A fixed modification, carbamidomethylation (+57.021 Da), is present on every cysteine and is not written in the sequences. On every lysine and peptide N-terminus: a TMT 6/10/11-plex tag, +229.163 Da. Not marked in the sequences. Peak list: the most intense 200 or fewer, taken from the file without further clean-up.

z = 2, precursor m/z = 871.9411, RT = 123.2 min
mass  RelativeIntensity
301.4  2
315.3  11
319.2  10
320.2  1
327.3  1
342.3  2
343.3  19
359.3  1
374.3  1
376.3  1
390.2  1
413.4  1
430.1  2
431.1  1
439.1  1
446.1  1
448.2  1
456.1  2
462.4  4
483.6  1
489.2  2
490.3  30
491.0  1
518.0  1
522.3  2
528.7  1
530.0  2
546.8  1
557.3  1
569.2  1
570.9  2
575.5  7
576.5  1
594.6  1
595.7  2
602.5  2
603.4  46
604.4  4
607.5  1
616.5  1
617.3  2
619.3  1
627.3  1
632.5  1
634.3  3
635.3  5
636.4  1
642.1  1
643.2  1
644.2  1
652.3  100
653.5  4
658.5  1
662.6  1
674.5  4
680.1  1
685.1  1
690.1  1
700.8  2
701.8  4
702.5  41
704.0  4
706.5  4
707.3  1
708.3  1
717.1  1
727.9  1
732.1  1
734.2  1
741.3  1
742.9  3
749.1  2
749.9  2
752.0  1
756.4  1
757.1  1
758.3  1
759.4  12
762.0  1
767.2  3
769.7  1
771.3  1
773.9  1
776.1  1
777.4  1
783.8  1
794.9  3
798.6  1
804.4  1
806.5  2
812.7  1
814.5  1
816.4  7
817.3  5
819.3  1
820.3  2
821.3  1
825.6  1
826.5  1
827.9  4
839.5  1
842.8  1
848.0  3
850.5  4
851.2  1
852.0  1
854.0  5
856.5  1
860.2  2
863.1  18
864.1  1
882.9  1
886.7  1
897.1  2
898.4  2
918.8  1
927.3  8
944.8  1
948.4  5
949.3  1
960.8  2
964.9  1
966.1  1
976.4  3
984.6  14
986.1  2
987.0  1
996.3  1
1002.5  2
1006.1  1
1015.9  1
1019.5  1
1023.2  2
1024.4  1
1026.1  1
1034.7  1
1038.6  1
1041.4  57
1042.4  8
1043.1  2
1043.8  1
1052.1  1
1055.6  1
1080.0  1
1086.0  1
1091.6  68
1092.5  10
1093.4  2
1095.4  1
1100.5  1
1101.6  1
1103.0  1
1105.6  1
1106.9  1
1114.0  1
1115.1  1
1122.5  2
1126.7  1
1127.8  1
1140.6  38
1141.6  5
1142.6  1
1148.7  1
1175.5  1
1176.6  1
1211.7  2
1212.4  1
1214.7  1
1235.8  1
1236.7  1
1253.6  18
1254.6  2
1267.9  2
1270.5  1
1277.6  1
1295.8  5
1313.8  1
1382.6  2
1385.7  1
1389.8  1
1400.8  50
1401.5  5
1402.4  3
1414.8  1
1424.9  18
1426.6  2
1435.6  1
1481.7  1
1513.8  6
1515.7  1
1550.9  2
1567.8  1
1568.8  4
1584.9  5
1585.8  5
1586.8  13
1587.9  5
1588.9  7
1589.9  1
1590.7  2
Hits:
  IFLVGGCDGFEGSR, near certain, 99%
PTMs: only the fixed ones
Chemical formula: C74[13C]4H120N19[15N]O23S
Error: +0.9 ppm
Matched intensity: 70%
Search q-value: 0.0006
Measured neutral mass: 1741.868 Da
Order not fixed by the main ion series: G9-F10, G12-S13
Fragment assignments:
315.3 a1
319.2 y3
343.3 b1
462.4 a2
490.3 b2
575.5 a3
603.4 b3
604.4 b3 iso1
634.3 y6-18
635.3 y6-17
636.4 y6-17 iso1
652.3 y6
674.5 a4
700.8 y13^2+
702.5 b4
759.4 b5
767.2 y7
816.4 b6
863.1 precursor-18^2+
927.3 y8
976.4 b7
984.6 y9
1041.4 y10
1042.4 y10 iso1
1091.6 b8
1092.5 b8 iso1
1140.6 y11
1141.6 y11 iso1
1253.6 y12
1254.6 y12 iso1
1295.8 b10
1400.8 y13
1424.9 b11
1568.8 b13

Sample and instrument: The sample comes from Paratrimastix pyriformis. The sample: material: cells; tmt channels: differential centrifugation subcellular fractions (LOPIT). The sample was digested using trypsin. Acquired on Orbitrap Fusion with CID. Fragment m/z values are accurate only to about 0.5.